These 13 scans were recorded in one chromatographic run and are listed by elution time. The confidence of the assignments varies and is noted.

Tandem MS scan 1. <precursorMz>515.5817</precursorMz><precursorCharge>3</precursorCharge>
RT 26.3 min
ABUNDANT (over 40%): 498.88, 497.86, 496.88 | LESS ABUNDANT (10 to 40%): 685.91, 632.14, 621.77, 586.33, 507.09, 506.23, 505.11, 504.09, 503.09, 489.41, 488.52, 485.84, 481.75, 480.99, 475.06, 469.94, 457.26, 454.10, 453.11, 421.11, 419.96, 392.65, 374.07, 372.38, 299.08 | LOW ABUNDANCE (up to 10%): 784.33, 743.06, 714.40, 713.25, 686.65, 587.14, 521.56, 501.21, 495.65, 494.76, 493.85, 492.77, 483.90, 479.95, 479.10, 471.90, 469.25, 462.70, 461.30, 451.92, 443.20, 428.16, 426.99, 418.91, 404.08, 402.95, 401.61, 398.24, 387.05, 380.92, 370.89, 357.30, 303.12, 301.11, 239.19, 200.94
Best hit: [Carbamidomethyl]-RQLEEAEEEAQR
Certainty: tentative, 60%
Other possibilities: RQLE[Carbamidomethyl]EAEEEAQR, doubtful, 20%; RQLEE[Carbamidomethyl]AEEEAQR, doubtful, 10%
The doubt is over which residue is modified.
Peak identities under the best match:
303.12,y2
357.30,b5++
374.07,y3
392.65,b6++
457.26,b7++
480.99,y8++
503.09,y4
586.33,b9++
621.77,b10++
632.14,y5
685.91,b11++
713.25,b5
784.33,b6

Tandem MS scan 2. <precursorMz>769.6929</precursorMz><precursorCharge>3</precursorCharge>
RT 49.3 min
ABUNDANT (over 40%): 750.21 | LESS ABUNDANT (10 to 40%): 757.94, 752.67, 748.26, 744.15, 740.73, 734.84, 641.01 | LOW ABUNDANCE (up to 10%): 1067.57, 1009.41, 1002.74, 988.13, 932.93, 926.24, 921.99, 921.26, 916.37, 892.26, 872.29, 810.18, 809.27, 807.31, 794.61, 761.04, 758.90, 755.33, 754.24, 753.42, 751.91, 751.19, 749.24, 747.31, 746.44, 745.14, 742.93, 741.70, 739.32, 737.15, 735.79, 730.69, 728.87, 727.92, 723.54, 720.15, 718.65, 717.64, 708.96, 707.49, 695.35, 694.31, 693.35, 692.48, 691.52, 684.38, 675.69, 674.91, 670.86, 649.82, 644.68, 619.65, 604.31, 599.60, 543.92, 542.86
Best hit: none found

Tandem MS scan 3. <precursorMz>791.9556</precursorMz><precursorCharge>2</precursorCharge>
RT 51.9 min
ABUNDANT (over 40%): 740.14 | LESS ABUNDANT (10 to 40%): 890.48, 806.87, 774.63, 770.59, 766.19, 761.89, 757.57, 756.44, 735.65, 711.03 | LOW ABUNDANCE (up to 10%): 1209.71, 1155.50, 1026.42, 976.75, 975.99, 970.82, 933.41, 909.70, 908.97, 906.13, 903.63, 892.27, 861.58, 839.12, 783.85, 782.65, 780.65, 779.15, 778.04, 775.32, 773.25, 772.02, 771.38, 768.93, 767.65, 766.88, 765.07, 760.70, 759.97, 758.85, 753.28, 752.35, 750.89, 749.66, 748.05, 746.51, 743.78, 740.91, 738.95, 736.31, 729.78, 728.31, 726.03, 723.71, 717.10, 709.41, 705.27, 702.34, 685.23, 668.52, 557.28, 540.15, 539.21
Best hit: no reliable match

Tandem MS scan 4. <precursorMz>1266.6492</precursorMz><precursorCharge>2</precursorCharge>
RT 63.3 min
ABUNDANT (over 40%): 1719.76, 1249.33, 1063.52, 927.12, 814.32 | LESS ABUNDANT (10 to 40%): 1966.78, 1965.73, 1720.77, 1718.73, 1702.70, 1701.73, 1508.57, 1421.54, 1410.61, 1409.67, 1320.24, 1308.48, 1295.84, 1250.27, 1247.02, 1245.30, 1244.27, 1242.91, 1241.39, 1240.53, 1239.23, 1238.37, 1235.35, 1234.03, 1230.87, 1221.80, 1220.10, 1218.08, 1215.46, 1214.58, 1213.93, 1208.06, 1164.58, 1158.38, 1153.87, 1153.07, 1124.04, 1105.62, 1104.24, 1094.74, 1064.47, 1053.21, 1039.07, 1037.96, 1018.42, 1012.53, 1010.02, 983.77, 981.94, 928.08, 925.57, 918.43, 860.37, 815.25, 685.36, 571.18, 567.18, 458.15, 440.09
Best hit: [Carbamidomethyl]-AVTELNEPLSNEDRNLLSVAYK
Certainty: tentative, 40%
Other possibilities: something unlisted, tentative, 60%
Peak identities:
440.09,b4-H2O
458.15,b4
567.18,y5
571.18,b5
685.36,b6
814.32,b7
815.25,b7 isotope
860.37,y15++
927.12,b16++
1037.96,y18++
1063.52,y9
1064.47,y9 isotope
1153.07,y20++
1421.54,y12
1508.57,y13
1701.73,y15-NH3
1702.70,y15-NH3 isotope
1718.73,y15
1965.73,b17
1966.78,b17 isotope

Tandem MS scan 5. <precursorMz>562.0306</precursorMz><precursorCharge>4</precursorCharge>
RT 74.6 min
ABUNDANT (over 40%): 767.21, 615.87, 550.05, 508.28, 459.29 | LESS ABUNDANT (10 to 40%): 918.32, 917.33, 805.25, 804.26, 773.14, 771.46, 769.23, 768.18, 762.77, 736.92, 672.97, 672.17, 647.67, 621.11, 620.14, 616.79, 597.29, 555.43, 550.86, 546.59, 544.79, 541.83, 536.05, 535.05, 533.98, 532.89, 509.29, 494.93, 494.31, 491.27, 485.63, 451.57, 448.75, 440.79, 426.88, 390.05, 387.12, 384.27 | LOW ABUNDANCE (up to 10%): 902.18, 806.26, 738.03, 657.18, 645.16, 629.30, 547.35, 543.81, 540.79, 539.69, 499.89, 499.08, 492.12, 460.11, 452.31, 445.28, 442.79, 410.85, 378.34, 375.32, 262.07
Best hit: [Carbamidomethyl]-GHYTEGAELIENVMDVVRR
Certainty: doubtful, 20%
Other possibilities: GH[Carbamidomethyl]YTEGAELIENVMDVVRR, doubtful, 10%; GHYTE[Carbamidomethyl]GAELIENVMDVVRR, doubtful, 5%; something unlisted, leaning, 65%
The doubt is over which residue is modified.
Peak identities under the best match:
387.12,a3 or b7++
494.93,y8++
508.28,b9++
615.87,y10++
629.30,b11++
645.16,b5
672.17,y11++
736.92,y12++

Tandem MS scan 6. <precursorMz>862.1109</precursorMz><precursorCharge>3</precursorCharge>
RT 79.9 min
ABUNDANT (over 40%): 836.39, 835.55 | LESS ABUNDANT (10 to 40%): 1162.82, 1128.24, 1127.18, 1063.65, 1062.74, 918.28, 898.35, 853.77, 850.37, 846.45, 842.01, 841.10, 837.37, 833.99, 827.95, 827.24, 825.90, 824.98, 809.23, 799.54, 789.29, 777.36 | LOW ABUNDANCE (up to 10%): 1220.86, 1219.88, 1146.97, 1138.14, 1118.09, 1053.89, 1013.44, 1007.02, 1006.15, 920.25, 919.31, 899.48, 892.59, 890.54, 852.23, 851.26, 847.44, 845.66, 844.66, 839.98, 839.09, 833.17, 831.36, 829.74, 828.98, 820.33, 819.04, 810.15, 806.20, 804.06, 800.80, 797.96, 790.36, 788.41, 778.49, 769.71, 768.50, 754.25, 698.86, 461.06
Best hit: [Carbamidomethyl]-AYFLDGSLLKETGTLESQLEANK
Certainty: tentative, 40%
Other possibilities: AYFLDGSLLKE[Carbamidomethyl]TGTLESQLEANK, doubtful, 5%; AYFLDGSLLK[Carbamidomethyl]ETGTLESQLEANK, doubtful, 5%; something unlisted, tentative, 50%
The doubt is over which residue is modified.
Peak identities under the best match:
461.06,y4
698.86,b12++
768.50,b14-H2O++
777.36,b14++
789.29,y7
790.36,y7 isotope
824.98,b15-H2O++
831.36,y15++
833.99,b15++
898.35,b16++
918.28,y8
919.31,y8 isotope
1006.15,b18++
1013.44,y9-H2O
1062.74,b19++
1127.18,b20++
1162.82,b21++
1219.88,b22++ or y22-H2O++

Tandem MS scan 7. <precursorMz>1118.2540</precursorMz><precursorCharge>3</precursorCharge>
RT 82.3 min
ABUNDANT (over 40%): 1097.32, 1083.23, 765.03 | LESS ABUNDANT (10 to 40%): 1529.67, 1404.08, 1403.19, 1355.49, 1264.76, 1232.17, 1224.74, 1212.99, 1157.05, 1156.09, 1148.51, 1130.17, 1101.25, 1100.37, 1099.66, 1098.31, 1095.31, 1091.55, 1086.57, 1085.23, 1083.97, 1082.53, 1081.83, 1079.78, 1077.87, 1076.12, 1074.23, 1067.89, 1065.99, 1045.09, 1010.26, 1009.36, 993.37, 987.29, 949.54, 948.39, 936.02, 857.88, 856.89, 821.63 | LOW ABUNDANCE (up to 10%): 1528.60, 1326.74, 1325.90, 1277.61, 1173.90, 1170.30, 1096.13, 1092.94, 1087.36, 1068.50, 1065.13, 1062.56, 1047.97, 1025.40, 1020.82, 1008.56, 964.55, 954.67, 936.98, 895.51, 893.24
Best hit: GGGGFGGGPGPGGLQSGQTIALPAQGLIEFRDALAK as its M+1 isotope
Certainty: fairly confident, 90%
Bonds covered: 7 of 35
Peak identities:
765.03,y14++
821.63,y15++
895.51,b13-NH3
936.02,y28+++
1008.56,b14-NH3
1025.40,b14
1062.56,y9
1100.37,y21++
1277.61,y25++
1403.19,y28++
1528.60,y14

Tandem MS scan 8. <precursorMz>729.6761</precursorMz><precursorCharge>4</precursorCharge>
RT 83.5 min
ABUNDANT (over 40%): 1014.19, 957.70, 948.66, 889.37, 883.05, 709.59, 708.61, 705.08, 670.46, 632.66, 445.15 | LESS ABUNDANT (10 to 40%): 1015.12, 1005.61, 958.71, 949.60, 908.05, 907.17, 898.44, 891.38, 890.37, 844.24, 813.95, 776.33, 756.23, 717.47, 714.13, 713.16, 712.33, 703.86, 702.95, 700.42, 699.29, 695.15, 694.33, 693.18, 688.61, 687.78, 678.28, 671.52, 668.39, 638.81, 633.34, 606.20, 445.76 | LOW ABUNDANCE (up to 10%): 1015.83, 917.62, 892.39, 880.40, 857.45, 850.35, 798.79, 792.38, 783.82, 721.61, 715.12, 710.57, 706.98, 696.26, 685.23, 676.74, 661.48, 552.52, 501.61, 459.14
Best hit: [Carbamidomethyl]-LVNLQHLDLLNNRLVTLPVSFAQLK
Certainty: doubtful, 35%
Other possibilities: LVNLQHLD[Carbamidomethyl]LLNNRLVTLPVSFAQLK, doubtful, 20%; LVNLQH[Carbamidomethyl]LDLLNNRLVTLPVSFAQLK, doubtful, 15%; something unlisted, doubtful, 30%
The doubt is over which residue is modified.
Peak identities under the best match:
459.14,y4
552.52,b9++ or y10++
606.20,y5
638.81,b16+++
792.38,y7
857.45,b14++ or b7-H2O
883.05,y23+++
889.37,y8
890.37,y8 isotope
907.17,y16++ or b15++
948.66,b16-H2O++
957.70,b16++
1014.19,b17++

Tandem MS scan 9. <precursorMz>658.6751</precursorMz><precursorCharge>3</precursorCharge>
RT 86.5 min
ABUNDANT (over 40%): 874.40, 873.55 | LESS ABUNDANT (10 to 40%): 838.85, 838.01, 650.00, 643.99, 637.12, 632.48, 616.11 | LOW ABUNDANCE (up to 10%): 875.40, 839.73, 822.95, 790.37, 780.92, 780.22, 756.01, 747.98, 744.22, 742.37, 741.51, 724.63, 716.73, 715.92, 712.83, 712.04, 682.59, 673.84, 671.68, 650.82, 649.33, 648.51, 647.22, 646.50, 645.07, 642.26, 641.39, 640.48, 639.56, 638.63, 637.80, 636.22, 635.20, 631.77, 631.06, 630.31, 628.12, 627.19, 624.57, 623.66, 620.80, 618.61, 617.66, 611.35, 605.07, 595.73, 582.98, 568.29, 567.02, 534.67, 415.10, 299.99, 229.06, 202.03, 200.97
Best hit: DLADELALVDVM[Carbamidomethyl]EDKLK
Certainty: doubtful, 20%
Other possibilities: DLADELALVD[Carbamidomethyl]VMEDKLK, doubtful, 10%; something unlisted, leaning, 70%
The doubt is over which residue is modified.
Peak identities under the best match:
229.06,b2
632.48,y5
715.92,y12++
838.01,y14++
873.55,y15++

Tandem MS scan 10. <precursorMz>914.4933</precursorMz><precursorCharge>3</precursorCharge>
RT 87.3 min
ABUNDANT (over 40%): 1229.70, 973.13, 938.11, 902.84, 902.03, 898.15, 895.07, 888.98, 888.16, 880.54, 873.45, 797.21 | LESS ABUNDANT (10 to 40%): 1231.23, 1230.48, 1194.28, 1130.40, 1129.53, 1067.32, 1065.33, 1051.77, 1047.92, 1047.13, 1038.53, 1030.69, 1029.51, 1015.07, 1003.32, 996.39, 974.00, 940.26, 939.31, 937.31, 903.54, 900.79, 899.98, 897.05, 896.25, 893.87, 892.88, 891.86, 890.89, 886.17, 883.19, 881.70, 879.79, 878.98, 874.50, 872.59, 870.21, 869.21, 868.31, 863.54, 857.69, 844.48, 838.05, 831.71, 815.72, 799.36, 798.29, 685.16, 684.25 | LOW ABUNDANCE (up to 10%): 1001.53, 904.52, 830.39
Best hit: [Carbamidomethyl]-IIAEEAIAAGAPVEALKDSLGEELFK
Certainty: doubtful, 35%
Other possibilities: something unlisted, leaning, 65%
Peak identities:
684.25,b6
685.16,b6 isotope
797.21,b7
798.29,b7 isotope
838.05,y15++
868.31,b8
873.45,y16++
902.03,y17++
937.31,y18++
973.13,y19++
996.39,b10
1029.51,y20++
1067.32,b11
1129.53,y22++
1194.28,y23++
1229.70,y24++

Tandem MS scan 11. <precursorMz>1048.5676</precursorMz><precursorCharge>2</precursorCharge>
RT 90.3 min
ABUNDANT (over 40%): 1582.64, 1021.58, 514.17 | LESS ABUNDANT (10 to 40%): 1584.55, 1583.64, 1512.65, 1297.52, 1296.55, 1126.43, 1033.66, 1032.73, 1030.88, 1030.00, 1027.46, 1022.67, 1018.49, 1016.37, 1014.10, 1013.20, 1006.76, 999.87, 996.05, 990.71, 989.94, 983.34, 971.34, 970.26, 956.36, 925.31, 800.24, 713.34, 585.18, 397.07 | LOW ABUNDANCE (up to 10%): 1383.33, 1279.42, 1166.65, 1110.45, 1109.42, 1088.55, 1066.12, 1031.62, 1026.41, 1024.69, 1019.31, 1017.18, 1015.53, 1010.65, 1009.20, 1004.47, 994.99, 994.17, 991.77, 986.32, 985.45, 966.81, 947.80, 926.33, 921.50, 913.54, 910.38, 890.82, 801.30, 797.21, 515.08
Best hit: [Carbamidomethyl]-SGLGDDLVQALGLSKAPGLEV
Certainty: tentative, 40%
Other possibilities: something unlisted, tentative, 60%
Peak identities:
514.17,y5
515.08,y5 isotope
585.18,y6
713.34,y7
797.21,b8-NH3
800.24,y8
801.30,y8 isotope
913.54,y9
925.31,b9-NH3
926.33,b9-NH3 isotope
947.80,y19++
970.26,y10
971.34,y10 isotope
985.45,a10
989.94,b20++
1013.20,b10
1014.10,b10 isotope
1109.42,b11-NH3
1110.45,b11-NH3 isotope
1126.43,b11
1279.42,b13-NH3
1296.55,b13
1383.33,b14
1582.64,b16
1583.64,b16 isotope

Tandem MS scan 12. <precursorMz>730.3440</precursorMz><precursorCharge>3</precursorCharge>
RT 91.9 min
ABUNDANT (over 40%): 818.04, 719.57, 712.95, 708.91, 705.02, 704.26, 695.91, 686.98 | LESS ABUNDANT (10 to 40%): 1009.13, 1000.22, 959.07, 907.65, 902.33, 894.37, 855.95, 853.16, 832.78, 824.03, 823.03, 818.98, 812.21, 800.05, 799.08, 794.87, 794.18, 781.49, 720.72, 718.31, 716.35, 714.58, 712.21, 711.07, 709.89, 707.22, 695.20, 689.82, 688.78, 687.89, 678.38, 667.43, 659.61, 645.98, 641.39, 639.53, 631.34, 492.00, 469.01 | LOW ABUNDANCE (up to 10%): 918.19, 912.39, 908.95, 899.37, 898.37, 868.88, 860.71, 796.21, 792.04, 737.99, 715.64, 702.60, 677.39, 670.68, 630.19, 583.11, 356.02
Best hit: TAFDEAIAELDTLSEE[Carbamidomethyl]SYK
Certainty: doubtful, 20%
Other possibilities: TAFDEAIAELDTLSE[Carbamidomethyl]ESYK, doubtful, 15%; something unlisted, leaning, 65%
The doubt is over which residue is modified.
Peak identities under the best match:
583.11,y4
630.19,b12-H2O++
686.98,b13-H2O++
695.91,b13++
712.21,y5
799.08,y6
800.05,y6 isotope
912.39,y7

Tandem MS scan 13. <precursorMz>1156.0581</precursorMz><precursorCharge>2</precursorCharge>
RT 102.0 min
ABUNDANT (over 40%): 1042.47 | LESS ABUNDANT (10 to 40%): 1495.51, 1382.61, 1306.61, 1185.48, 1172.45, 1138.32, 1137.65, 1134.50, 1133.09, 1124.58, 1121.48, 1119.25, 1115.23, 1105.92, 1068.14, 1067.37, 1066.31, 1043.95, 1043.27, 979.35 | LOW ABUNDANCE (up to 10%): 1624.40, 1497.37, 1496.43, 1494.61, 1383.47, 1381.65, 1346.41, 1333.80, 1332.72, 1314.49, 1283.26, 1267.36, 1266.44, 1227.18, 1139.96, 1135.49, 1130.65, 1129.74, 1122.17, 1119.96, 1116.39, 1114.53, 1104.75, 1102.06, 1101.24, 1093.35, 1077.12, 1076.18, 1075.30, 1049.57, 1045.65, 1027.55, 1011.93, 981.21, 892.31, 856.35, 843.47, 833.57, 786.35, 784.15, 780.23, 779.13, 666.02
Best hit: VC[Carbamidomethyl]SIDLEIDSLSSLLDDM[Carbamidomethyl]TK
Certainty: doubtful, 15%
Other possibilities: VC[Carbamidomethyl]SIDLEIDSLSSLLD[Carbamidomethyl]DMTK, doubtful, 10%; VC[Carbamidomethyl]SIDLEIDSLSSLLDD[Carbamidomethyl]MTK, doubtful, 10%; something unlisted, leaning, 65%
The doubt is over which residue is modified.
Peak identities under the best match:
666.02,y5
779.13,y6
780.23,y6 isotope
892.31,y7
979.35,y8
1027.55,b9-H2O
1066.31,y9
1067.37,y9 isotope
1114.53,b10-H2O
1266.44,y11
1314.49,b12-H2O
1332.72,b12
1333.80,b12 isotope
1381.65,y12
1494.61,y13

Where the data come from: The digesting enzyme was trypsin. Dissociation method: CID. Fragment tolerance: 0.5 m/z.